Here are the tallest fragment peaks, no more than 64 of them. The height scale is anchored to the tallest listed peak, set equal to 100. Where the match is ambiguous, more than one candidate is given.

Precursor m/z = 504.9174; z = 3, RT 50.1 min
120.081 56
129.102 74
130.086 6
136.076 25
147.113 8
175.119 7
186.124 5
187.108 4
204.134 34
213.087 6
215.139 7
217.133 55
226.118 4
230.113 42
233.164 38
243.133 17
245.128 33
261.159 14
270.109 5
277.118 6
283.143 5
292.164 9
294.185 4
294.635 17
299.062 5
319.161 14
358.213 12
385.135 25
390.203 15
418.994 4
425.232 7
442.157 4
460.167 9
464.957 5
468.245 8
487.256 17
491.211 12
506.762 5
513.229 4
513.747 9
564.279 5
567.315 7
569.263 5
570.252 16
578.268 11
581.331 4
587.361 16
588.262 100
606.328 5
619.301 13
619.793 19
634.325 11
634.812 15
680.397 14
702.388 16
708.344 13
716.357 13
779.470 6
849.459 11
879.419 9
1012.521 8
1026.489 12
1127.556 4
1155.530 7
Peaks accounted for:
147.113 y1
204.134 y2
319.161 y3
491.211 y5
588.262 y6
294.635 y6^2
716.357 y7
879.419 y8
1026.489 y9
513.747 y9^2
1155.530 y10
578.268 y10^2
634.812 y11^2
708.344 y12^2
245.128 b2
358.213 b3
487.256 b4
634.325 b5
129.102 y1-H2O
130.086 y1-NH3
186.124 y2-H2O
187.108 y2-NH3
570.252 y6-H2O
569.263 y10-H2O^2
217.133 a2
606.328 a5
215.139 internal-LE-CO
233.164 internal-FL-CO
243.133 internal-LE
261.159 internal-FL
270.109 internal-PGD
277.118 internal-EF
292.164 internal-YK
385.135 internal-PGDD
390.203 internal-FLE
442.157 internal-PGDDG
120.081 imm F
136.076 imm Y
Ranking:
1. PFLEFYKPGDDGK (confidence 0.99)
Modifications: none; Calculated monoisotopic mass: 1511.7296 Da; Mass error: +0.5 ppm; Explained intensity: 76%; Backbone bonds with an ion: 11 of 12

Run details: Species: Homo sapiens. Fragmentation was carried out by HCD.